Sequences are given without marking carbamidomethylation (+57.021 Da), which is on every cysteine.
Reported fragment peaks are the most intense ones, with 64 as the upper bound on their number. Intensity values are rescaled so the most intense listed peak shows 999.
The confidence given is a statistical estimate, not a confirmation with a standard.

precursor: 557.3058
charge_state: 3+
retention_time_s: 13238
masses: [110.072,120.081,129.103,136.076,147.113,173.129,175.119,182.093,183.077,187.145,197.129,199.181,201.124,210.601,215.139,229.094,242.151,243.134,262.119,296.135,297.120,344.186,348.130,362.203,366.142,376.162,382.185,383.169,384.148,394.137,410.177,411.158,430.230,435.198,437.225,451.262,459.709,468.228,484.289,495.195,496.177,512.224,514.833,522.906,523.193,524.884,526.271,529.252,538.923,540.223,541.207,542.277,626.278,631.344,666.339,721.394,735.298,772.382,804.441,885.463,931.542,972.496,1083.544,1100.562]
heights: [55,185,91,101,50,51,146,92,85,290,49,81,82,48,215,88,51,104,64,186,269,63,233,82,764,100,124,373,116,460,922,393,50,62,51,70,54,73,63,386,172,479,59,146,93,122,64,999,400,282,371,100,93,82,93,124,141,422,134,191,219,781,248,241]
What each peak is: y(1) 147.113 | y(4) 484.289 | y(6) 772.382 | y(7) 885.463 | y(8) 972.496 | y(9) 1100.562 | b(2) 215.139 | b(3) 344.186 | y(1)-H2O 129.103 | b(2)-H2O 197.129 | a(2) 187.145 | immonium H 110.072
Peptide: TLEILQSICQHLSK
P(correct): 0.99
Other candidates: none in contention
PTMs: only the fixed ones; Protein's organism: Toxoplasma gondii; Observed mass: 1668.896 Da

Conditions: Species listed for the study: Homo sapiens and Toxoplasma gondii RH. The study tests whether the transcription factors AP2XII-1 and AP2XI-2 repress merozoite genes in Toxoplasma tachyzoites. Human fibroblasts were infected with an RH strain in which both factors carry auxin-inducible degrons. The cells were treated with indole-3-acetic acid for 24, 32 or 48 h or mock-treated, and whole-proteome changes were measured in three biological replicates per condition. Conditions of this sample: strain: RH AP2XII-1 mAID / AP2XI-2 mAID; material: infected human foreskin fibroblast cells; genotype: AP2XII-1 and AP2XI-2 conditional double knockdown (auxin-inducible degron); treatment: indole-3-acetic acid (AP2 depletion); time: 48 h; medium: DMEM with 10% fetal bovine serum. The protein sample was treated with trypsin for digestion. Source instrument: Q Exactive HF.